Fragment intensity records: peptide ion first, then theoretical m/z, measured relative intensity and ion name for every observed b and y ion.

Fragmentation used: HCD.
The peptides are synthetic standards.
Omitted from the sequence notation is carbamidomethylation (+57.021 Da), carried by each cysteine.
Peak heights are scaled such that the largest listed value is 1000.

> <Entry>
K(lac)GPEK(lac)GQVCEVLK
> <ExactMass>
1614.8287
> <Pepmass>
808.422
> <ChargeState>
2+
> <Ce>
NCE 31
mass,Abundance,annotation
147.1128,1000,y1
258.1448,281,b2
260.1969,438,y2
355.1976,198,b3
359.2653,147,y3
466.7471,17,y8(2+)
484.2402,252,b4
488.3079,15,y4
708.3636,534,y12(2+)
869.4363,244,b7
932.4870,568,y8
1257.5780,26,b10
1415.7198,98,y12

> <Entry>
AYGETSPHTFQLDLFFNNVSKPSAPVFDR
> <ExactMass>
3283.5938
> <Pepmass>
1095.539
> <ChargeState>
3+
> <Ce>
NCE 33
mass,Abundance,annotation
175.1190,290,y1
235.1077,76,b2
292.1292,43,b3
609.2515,44,b6
633.3355,130,y5
704.3726,50,y6
724.3281,99,b13(2+)
789.4072,53,y14(2+)
791.4046,58,y7
843.3632,48,b8
888.4574,1000,y8
944.4108,52,b9
1016.5524,112,y9
1103.5844,413,y10
1202.6528,84,y11
1316.6957,78,y12
1430.7386,68,y13
1447.6488,101,b13
1577.8070,72,y14

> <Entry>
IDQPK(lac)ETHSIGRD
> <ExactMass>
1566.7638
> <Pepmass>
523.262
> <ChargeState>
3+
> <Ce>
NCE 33
mass,Abundance,annotation
229.1183,140,b2
290.1459,7,y2
342.6748,34,y6(2+)
347.1674,113,y3
357.1768,81,b3
393.1987,46,y7(2+)
454.2296,12,b4
457.7200,43,y8(2+)
460.2514,70,y4
511.2511,7,b8(2+)
547.2834,243,y5
557.7780,150,y9(2+)
606.3044,1000,y10(2+)
670.3337,10,y11(2+)
684.3423,131,y6
727.8472,82,y12(2+)
785.3900,158,y7
914.4326,243,y8
1108.5270,5,b9
1114.5487,104,y9
1211.6014,191,y10

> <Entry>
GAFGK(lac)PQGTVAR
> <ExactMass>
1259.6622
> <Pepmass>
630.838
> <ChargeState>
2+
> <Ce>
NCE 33
mass,Abundance,annotation
129.0659,9,b2
175.1190,28,y1
246.1561,11,y2
276.1343,37,b3
333.1557,38,b4
345.2245,10,y3
364.7061,67,y7(2+)
446.2722,7,y4
464.7642,26,y8(2+)
503.2936,45,y5
508.2640,5,b10(2+)
533.2719,32,b5
566.8091,7,y10(2+)
631.3522,41,y6
728.4050,1000,y7
928.5211,38,y8
985.5425,141,y9
1132.6110,17,y10

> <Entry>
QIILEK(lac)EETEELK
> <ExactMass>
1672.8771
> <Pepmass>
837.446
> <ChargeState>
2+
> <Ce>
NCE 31
mass,Abundance,annotation
147.1128,330,y1
242.1499,1000,b2
260.1969,224,y2
355.2340,468,b3
389.2395,146,y3
439.2111,2,y7(2+)
468.3181,42,b4
518.2820,109,y4
539.2692,23,y8(2+)
597.3607,48,b5
603.7905,13,y9(2+)
619.3297,189,y5
643.3297,7,b10(2+)
660.3325,48,y10(2+)
716.8745,41,y11(2+)
748.3723,246,y6
773.4166,4,y12(2+)
797.4767,17,b6
877.4149,402,y7
926.5193,14,b7
1055.5619,3,b8
1077.5310,612,y8
1206.5736,596,y9
1285.6522,12,b10
1319.6577,665,y10
1432.7417,439,y11
1545.8258,21,y12

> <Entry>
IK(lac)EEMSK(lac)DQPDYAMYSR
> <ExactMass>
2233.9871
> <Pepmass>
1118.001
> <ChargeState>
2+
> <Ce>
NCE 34
mass,Abundance,annotation
175.1190,344,y1
262.1510,209,y2
314.2074,654,b2
425.2143,174,y3
443.2500,308,b3
556.2548,274,y4
572.2926,197,b4
627.2919,265,y5
790.3552,708,y6
790.3651,708,b6
1002.4349,1000,y8
1130.4935,577,y9
1245.5205,480,y10
1445.6366,195,y11
1445.6465,195,b11
1532.6686,340,y12
1663.7091,135,y13
1792.7517,138,y14
1921.7943,127,y15

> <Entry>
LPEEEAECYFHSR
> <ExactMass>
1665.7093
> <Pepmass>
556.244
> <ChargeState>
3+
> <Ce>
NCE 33
mass,Abundance,annotation
175.1190,596,y1
200.1086,120,y3(2+)
211.1441,179,b2
262.1510,393,y2
273.6428,148,y4(2+)
399.2099,760,y3
435.1898,420,y6(2+)
499.7111,168,y7(2+)
535.2296,200,y8(2+)
546.2783,1000,y4
664.2722,203,y10(2+)
709.3416,698,y5
728.7935,330,y11(2+)
777.3199,251,y12(2+)
798.3516,106,b7
869.3723,744,y6
998.4149,406,y7
1069.4520,362,y8
1198.4946,291,y9
1327.5372,214,y10